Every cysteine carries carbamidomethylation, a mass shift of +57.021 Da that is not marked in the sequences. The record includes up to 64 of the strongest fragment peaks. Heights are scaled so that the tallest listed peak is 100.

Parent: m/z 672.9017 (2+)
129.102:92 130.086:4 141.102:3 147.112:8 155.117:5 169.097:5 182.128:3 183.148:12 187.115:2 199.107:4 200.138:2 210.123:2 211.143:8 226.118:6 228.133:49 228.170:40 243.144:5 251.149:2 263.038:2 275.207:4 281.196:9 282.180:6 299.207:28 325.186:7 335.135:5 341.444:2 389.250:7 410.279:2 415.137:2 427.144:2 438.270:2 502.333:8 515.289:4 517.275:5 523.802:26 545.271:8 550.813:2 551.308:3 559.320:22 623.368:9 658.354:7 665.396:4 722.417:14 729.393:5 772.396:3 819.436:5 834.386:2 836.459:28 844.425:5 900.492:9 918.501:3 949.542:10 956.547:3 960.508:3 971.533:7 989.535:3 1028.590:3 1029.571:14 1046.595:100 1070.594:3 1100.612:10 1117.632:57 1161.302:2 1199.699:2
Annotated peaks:
  1046.595 y9+
  129.102 y1-H2O+
  1117.632 y10+
  228.133 int. IN
  228.170 b2+
  299.207 b3+
  836.459 y7+
  523.802 y9++
  559.320 y10++
  1029.571 y9-NH3+
  722.417 y6+
  949.542 y8+
  1100.612 y10-NH3+
  623.368 y11++
  281.196 b3-H2O+
  211.143 b2-NH3+
  545.271 int. PINGY
  502.333 y4+
  147.112 y1+
  325.186 int. PIN
  658.354 int. PINGYI
  389.250 y3+
  282.180 b3-NH3+
  819.436 y7-NH3+
  169.097 int. AP
  243.144 int. NK
  335.135 int. NGY
  130.086 y1-NH3+
  515.289 y9-NH3++
  665.396 y5+
  275.207 y2+
  141.102 int. AP-CO
  1070.594 b10+
  956.547 b9+
  200.138 int. KA
Assignment: VKAPINGYINKK
Posterior probability: 0.99
Mods: none
Chemical formula: C62H105N17O16
Backbone bonds with an ion: 11 of 11
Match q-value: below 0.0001
From protein: Efflux transporter, RND family, MFP subunit (Fjoh_1267, A5FKH6)
Protein positions: 167-178
Taxon: Flavobacterium johnsoniae
Residues whose order the peaks leave open: none

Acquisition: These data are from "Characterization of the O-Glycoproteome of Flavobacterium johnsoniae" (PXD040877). Species of origin: Flavobacterium johnsoniae UW101. Sample conditions: strain: UW101; extract: SDS-PAGE gel bands, trypsin digest. Proteolysis: trypsin. Analysis was carried out on Orbitrap Fusion Lumos.